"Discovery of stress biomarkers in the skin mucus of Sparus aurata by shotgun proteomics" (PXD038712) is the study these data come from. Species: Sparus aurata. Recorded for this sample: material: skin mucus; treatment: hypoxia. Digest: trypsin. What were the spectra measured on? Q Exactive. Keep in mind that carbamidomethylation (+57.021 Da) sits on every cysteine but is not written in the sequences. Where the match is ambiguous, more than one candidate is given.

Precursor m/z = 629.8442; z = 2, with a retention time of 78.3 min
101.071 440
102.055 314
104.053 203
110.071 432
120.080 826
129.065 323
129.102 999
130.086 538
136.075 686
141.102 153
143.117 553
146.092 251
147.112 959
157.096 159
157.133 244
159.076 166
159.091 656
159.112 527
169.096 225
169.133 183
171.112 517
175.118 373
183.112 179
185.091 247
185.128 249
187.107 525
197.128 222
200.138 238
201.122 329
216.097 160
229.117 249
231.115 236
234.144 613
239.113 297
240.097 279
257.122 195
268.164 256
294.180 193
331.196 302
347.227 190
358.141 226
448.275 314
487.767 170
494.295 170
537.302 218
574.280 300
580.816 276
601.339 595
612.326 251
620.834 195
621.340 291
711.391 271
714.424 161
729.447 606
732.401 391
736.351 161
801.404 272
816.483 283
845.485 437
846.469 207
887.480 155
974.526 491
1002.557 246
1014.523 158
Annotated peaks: [(147.112, "y1 +K"), (234.144, "y2 +S"), (347.227, "y3 +I"), (448.275, "y4 +T"), (729.447, "y7 +PAL"), (816.483, "y8 +S"), (1002.557, "y9 +W"), (257.122, "b2 +QQ"), (129.102, "y1-H2O"), (130.086, "y1-NH3"), (239.113, "b2-H2O"), (240.097, "b2-NH3"), (101.071, "a1"), (620.834, "prec-H2O^2"), (159.091, "imm. W"), (621.340, "prec-H2O^2 iso1")]
Suggested sequence: QQWSPALTISK 0.99
PTMs: none
Molecular formula: C57H91N15O17
Monoisotopic mass: 1257.6717 Da
Explained intensity: 33%
From protein: E2 ubiquitin-conjugating enzyme (UBE2D1, A0A671YZP1)
Taxon: Sparus aurata
Precursor neutral mass: 1257.674 Da
Stretches of unproven order: P5-L7
Likely also present: VRPCVVYGGADIGQQIR [z=3] - y1 175.118, y5 601.339, b5 612.326, b6 711.391, y6 714.424, y10 1014.523